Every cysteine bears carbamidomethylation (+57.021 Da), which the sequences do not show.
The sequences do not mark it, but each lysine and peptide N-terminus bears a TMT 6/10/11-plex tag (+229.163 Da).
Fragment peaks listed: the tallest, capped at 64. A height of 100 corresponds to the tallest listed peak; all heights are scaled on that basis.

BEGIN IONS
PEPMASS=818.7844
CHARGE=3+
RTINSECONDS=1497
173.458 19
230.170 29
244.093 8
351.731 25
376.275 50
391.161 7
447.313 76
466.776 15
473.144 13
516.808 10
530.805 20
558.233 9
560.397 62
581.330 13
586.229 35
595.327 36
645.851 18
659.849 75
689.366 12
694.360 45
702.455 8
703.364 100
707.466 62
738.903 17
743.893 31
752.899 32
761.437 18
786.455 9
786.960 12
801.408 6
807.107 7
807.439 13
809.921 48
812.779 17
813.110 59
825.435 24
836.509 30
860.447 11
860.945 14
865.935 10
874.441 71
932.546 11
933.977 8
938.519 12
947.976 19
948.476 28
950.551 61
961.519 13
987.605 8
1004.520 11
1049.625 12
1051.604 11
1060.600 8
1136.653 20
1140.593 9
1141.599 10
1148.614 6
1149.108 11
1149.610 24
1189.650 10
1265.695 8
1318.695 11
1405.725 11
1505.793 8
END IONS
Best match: KDTEQEESVNEFLAK
How sure: very strong
Modifications: only the fixed ones
Monoisotopic mass: 2453.3258 Da
Share of listed intensity explained: 75%
Backbone bonds with an ion: 12 of 14
Stretches of unproven order: K1-D2, T3-E4
Labelled peaks:
376.275: y(1)
447.313: y(2)
560.397: y(3)
707.466: y(4)
836.509: y(5)
950.551: y(6)
1049.625: y(7)
1136.653: y(8)
1265.695: y(9)
702.455: b(2)
351.731: b(2)^2+
932.546: b(4)
466.776: b(4)^2+
1060.600: b(5)
530.805: b(5)^2+
1189.650: b(6)
595.327: b(6)^2+
1318.695: b(7)
659.849: b(7)^2+
1405.725: b(8)
703.364: b(8)^2+
752.899: b(9)^2+
809.921: b(10)^2+
874.441: b(11)^2+
947.976: b(12)^2+
1004.520: b(13)^2+
694.360: b(8)-H2O^2+
743.893: b(9)-H2O^2+
801.408: b(10)-NH3^2+
865.935: b(11)-NH3^2+
812.779: parent-H2O^3+
813.110: parent-NH3^3+
244.093: internal NE
391.161: internal NEF
230.170: cleaved tag
948.476: b(12)^2+ M+1

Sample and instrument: The sample comes from Homo sapiens. Experimental condition: material: sperm from semen; clinical group: normal. Protease used: trypsin. Mass spectrometer: Orbitrap Fusion. Fragmentation method: HCD.